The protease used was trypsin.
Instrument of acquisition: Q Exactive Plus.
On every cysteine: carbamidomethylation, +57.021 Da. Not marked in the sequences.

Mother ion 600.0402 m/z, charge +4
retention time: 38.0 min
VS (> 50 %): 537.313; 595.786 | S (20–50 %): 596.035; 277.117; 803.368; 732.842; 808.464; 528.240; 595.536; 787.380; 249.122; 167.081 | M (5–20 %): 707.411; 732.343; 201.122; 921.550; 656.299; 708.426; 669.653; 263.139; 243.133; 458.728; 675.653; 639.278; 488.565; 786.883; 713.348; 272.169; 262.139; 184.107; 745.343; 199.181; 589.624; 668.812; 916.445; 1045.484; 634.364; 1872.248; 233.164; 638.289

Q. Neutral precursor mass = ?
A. Mass (neutral) 2396.132 Da, computed as (m/z − 1.00728) × 4.

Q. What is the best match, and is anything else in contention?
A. QMLEEHDKLVEEIFQHEDK (99%)

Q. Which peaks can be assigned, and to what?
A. 243.133 = internal-LE, 262.139 = y2, 458.728 = y7++, 528.240 = y4, 589.624 = y14+++, 595.536 = prec-H2O++++, 595.786 = prec-NH3++++, 596.035 = prec-NH3++++ 13C, 638.289 = y5-H2O, 639.278 = y5-NH3, 656.299 = y5, 669.653 = b16+++, 675.653 = y16+++, 713.348 = y17+++, 732.343 = b12-H2O++, 732.842 = b12-NH3++, 803.368 = y6, 916.445 = y7, 1045.484 = y8